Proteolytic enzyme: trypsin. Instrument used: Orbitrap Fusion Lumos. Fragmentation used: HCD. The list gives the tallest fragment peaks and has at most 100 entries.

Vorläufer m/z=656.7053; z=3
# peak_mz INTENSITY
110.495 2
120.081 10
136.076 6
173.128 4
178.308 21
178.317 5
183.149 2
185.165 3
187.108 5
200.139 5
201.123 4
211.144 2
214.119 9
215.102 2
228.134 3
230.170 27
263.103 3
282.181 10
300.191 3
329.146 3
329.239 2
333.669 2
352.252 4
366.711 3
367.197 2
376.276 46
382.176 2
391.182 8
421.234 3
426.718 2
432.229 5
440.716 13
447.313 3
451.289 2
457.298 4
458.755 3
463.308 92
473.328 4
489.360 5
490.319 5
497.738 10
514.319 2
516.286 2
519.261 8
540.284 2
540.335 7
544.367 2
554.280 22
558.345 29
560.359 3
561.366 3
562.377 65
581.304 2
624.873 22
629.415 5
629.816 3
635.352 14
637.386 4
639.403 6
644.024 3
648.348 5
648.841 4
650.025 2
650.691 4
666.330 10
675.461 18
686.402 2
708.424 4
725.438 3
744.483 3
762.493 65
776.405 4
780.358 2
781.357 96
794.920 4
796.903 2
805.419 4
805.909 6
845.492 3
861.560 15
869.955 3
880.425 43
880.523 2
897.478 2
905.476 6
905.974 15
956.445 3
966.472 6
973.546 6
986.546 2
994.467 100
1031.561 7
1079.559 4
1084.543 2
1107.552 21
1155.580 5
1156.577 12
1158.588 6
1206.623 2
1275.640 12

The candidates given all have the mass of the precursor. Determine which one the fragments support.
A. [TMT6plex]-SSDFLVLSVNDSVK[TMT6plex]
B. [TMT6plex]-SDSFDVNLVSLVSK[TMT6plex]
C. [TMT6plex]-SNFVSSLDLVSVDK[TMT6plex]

(B)
The matched b and y ions number 5 for A, 14 for B and 2 for C.

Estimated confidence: very strong
Fragment ions: 120.081 -> immonium F, 173.128 -> int(SL-CO), 187.108 -> int(VS), 200.139 -> int(NL-CO), 201.123 -> int(SL), 214.119 -> int(VN), 215.102 -> int(DV), 228.134 -> int(NL), 230.170 -> intact tag, 263.103 -> int(FD), 282.181 -> int(LVS-H2O), 300.191 -> int(LVS), 329.146 -> int(DVN), 376.276 -> y1, 432.229 -> b2, 463.308 -> y2, 519.261 -> b3, 544.367 -> y3-H2O, 562.377 -> y3, 666.330 -> b4, 675.461 -> y4, 744.483 -> y5-H2O, 762.493 -> y5, 781.357 -> b5, 861.560 -> y6, 880.425 -> b6, 966.472 -> a7, 994.467 -> b7, 1079.559 -> a8, 1107.552 -> b8, 1206.623 -> b9, 1275.640 -> b10-H2O